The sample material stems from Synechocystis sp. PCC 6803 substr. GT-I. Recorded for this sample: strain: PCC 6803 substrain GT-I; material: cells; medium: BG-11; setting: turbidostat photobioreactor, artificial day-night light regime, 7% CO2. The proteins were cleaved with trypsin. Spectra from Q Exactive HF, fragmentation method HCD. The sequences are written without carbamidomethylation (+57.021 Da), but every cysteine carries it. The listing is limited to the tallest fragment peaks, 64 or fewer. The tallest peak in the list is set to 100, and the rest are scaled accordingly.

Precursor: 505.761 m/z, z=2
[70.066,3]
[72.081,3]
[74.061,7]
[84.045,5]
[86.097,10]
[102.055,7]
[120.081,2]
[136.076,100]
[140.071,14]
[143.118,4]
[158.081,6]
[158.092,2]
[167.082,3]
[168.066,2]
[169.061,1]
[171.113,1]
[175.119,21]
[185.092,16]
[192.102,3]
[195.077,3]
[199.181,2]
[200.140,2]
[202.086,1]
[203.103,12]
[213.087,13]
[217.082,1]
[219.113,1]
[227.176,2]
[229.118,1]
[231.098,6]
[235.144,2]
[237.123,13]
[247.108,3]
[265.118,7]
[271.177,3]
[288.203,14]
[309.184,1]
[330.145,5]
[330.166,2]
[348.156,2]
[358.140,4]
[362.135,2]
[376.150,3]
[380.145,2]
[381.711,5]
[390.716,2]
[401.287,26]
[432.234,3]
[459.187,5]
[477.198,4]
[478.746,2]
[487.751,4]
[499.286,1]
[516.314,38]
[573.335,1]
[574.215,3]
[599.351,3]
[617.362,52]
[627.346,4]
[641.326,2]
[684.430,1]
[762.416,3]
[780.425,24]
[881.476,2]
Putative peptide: ETYTDLLR (prob. 99%)
Modifications: none
Formula: C44H71N11O16
Calculated mass: 1009.5080 Da
Intensity explained: 80%
Bonds covered: 7 of 7
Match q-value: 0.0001
Taxon: Synechocystis sp.
Observed mass: 1009.507 Da
Stretches of unproven order: none
Peak assignments: 136.076 -> immonium Y | 617.362 -> y5 | 516.314 -> y4 | 401.287 -> y3 | 780.425 -> y6 | 175.119 -> y1 | 288.203 -> y2 | 237.123 -> internal-TY-28 | 213.087 -> b2-18 | 203.103 -> a2 | 86.097 -> immonium L/I | 265.118 -> internal-TY | 74.061 -> immonium T | 102.055 -> a1 | 231.098 -> b2 | 381.711 -> y6-18^2+ | 84.045 -> immonium E-18 | 477.198 -> b4-18 | 271.177 -> y2-17 | 762.416 -> y6-18 | 599.351 -> y5-18 | 376.150 -> b3-18 | 247.108 -> internal-TY-18 | 432.234 -> y7-18^2+ | 330.166 -> internal-TDL | 390.716 -> y6^2+ | 881.476 -> y7 | 380.145 -> internal-YTD | 199.181 -> internal-LL-28 | 362.135 -> internal-YTD-18 | 227.176 -> internal-LL | 158.092 -> y1-17 | 217.082 -> internal-TD | 499.286 -> y4-17 | 229.118 -> internal-DL | 309.184 -> y5^2+